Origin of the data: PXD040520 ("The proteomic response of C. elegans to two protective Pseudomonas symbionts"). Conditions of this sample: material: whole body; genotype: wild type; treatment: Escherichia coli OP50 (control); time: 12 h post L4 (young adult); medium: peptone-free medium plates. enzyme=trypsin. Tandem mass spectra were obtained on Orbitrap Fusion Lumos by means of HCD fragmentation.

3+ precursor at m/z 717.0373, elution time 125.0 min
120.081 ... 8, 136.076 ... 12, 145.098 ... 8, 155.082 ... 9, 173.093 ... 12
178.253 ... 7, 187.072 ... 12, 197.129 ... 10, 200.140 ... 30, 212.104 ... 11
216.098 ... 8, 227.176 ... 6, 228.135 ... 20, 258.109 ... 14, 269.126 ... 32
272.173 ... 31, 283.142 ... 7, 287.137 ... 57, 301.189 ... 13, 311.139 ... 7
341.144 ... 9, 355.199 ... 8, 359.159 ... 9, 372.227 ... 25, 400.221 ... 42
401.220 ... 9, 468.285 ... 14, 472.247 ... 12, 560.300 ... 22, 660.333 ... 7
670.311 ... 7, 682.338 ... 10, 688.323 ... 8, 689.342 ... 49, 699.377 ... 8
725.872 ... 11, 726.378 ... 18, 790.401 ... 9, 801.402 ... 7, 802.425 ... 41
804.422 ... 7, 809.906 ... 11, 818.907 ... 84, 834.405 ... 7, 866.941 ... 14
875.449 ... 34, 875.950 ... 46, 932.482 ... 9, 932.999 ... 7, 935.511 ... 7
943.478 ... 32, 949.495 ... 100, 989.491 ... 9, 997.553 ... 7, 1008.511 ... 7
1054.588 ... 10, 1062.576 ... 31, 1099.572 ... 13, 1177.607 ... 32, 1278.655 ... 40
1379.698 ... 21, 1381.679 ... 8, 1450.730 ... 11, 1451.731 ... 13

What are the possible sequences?
ATNLIGEATTDIFLEC(+57.02)KPR, confident

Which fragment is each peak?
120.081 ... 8 imm. F, 136.076 ... 12 n/a, 145.098 ... 8 a(2), 155.082 ... 9 b(2)-H2O, 173.093 ... 12 b(2)
178.253 ... 7 n/a, 187.072 ... 12 internal-GE, 197.129 ... 10 n/a, 200.140 ... 30 internal-NL-CO, 212.104 ... 11 n/a
216.098 ... 8 internal-TN, 227.176 ... 6 internal-LI, 228.135 ... 20 internal-NL, 258.109 ... 14 internal-GEA, 269.126 ... 32 b(3)-H2O
272.173 ... 31 y(2), 283.142 ... 7 n/a, 287.137 ... 57 b(3), 301.189 ... 13 n/a, 311.139 ... 7 n/a
341.144 ... 9 n/a, 355.199 ... 8 n/a, 359.159 ... 9 internal-GEAT, 372.227 ... 25 a(4), 400.221 ... 42 b(4)
401.220 ... 9 n/a, 468.285 ... 14 n/a, 472.247 ... 12 n/a, 560.300 ... 22 y(4), 660.333 ... 7 n/a
670.311 ... 7 n/a, 682.338 ... 10 b(7)-NH3, 688.323 ... 8 n/a, 689.342 ... 49 y(5), 699.377 ... 8 b(7)
725.872 ... 11 y(12)²⁺, 726.378 ... 18 y(12)²⁺+i, 790.401 ... 9 y(13)²⁺, 801.402 ... 7 n/a, 802.425 ... 41 y(6)
804.422 ... 7 n/a, 809.906 ... 11 y(14)-H2O²⁺, 818.907 ... 84 y(14)²⁺, 834.405 ... 7 n/a, 866.941 ... 14 y(15)-NH3²⁺
875.449 ... 34 y(15)²⁺, 875.950 ... 46 y(15)²⁺+i, 932.482 ... 9 n/a, 932.999 ... 7 n/a, 935.511 ... 7 n/a
943.478 ... 32 n/a, 949.495 ... 100 y(7), 989.491 ... 9 n/a, 997.553 ... 7 n/a, 1008.511 ... 7 n/a
1054.588 ... 10 n/a, 1062.576 ... 31 y(8), 1099.572 ... 13 n/a, 1177.607 ... 32 y(9), 1278.655 ... 40 y(10)
1379.698 ... 21 y(11), 1381.679 ... 8 n/a, 1450.730 ... 11 y(12), 1451.731 ... 13 y(12)+i